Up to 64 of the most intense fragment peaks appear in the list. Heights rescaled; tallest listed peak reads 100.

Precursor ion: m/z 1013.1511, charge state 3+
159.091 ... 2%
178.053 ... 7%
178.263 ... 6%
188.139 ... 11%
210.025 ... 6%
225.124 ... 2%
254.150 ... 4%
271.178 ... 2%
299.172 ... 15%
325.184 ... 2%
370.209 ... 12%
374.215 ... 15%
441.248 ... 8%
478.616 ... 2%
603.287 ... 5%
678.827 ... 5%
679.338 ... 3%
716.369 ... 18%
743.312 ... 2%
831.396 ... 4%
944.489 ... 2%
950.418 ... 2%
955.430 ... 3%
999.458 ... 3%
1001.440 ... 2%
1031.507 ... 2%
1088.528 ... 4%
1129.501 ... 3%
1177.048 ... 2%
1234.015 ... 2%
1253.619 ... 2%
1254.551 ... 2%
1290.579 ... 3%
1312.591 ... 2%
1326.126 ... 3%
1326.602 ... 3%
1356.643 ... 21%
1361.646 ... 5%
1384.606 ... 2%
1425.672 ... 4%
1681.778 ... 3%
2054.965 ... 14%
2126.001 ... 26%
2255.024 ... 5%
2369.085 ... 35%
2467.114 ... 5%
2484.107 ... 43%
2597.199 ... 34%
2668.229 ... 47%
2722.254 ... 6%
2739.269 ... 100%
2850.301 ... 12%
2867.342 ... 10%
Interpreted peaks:
374.215,y4
603.287,y7
716.369,y8
831.396,y9
944.489,y10
1031.507,y11
1088.528,y12
1356.643,y15
678.827,y15 2+
2054.965,y22
2126.001,y23
2255.024,y24
2369.085,y25
2484.107,y26
2597.199,y27
2668.229,y28
2739.269,y29
2867.342,y30
299.172,b2
370.209,b3
441.248,b4
1253.619,b12
1681.778,b16
2467.114,y26-NH3
1290.579,y27-NH3 2+
1326.126,y28-NH3 2+
2722.254,y29-NH3
1361.646,y29-NH3 2+
2850.301,y30-NH3
1425.672,y30-NH3 2+
271.178,a2
Interpretation: (cam)-LQAALDNEAGGRPAMEPGNGSLDLGGDAAGR
Confidence: 0.70
Competing matches: other 0.30
Observed mass: 3036.431 Da

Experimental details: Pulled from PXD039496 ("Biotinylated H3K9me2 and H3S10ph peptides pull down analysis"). Sample species: Mus musculus. Mouse spermatogonial stem cells were differentiated in vitro for 48 h by co-culture with testicular somatic cells, and lysates were used for pull-down with biotinylated histone H3 peptides. Unmodified H3, H3K9me2 and H3S10ph peptide baits (three replicates each) were compared to identify modification-specific binding proteins. Conditions of this sample: strain: EGFP-SSC cell line; material: spermatogonial stem cell lysate; treatment: H3K9me2 peptide bait; time: 48 h differentiation co-culture; extract: biotin-streptavidin peptide pull-down, on-bead digest. For digestion, trypsin was used. Measured on Orbitrap Fusion Lumos. The peak lists were processed by MaxQuant, which moves fragments of known charge to their 1+ m/z.